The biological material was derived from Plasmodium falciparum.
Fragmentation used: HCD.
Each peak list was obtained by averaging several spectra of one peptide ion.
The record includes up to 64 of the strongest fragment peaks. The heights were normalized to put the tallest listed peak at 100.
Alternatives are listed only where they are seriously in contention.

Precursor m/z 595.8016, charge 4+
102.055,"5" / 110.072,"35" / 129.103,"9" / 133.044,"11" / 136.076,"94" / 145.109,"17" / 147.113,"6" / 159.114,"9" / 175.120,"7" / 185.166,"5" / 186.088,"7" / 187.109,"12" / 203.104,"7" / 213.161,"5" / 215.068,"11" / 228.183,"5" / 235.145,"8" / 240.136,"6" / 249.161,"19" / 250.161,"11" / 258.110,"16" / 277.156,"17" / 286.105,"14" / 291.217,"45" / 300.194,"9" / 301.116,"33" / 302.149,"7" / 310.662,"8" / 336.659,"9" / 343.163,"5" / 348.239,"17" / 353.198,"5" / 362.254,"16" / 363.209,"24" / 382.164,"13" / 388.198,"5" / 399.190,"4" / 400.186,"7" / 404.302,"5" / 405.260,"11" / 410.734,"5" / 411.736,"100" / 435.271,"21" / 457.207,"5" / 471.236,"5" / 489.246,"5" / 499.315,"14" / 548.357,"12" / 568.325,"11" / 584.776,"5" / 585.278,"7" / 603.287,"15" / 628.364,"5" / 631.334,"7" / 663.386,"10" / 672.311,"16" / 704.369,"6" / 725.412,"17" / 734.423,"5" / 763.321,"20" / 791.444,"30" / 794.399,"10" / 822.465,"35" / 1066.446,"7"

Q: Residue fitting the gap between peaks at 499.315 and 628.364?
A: Here the gap is 129.049, a match for glutamate (E) with its residue mass of 129.043.

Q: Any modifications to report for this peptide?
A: Yes. To be listed: an iTRAQ 4-plex tag on the N-terminus, carbamidomethylation on C5 and an iTRAQ 4-plex tag on K18.

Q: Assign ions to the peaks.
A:
102.055,imm. E
110.072,imm. H
133.044,imm. C(cam)
136.076,imm. Y
145.109,whole tag
159.114,internal-SV-28
185.166,internal-VL-28
187.109,internal-SV
213.161,internal-VL
249.161,internal-LY-28
250.161,y3(2+)
277.156,internal-LY
291.217,y1
300.194,internal-SVL
362.254,y2
363.209,y5(2+)
388.198,b2
411.736,y6(2+)
471.236,b3-18
489.246,b3
499.315,y3
585.278,b4-18
603.287,b4
628.364,y4
725.412,y5
763.321,b5
822.465,y6
1066.446,b8-18

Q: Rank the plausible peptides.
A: [iTRAQ4plex]-ENTNC[Carbamidomethyl]YASVLYVPPEHAK[iTRAQ4plex] - 99%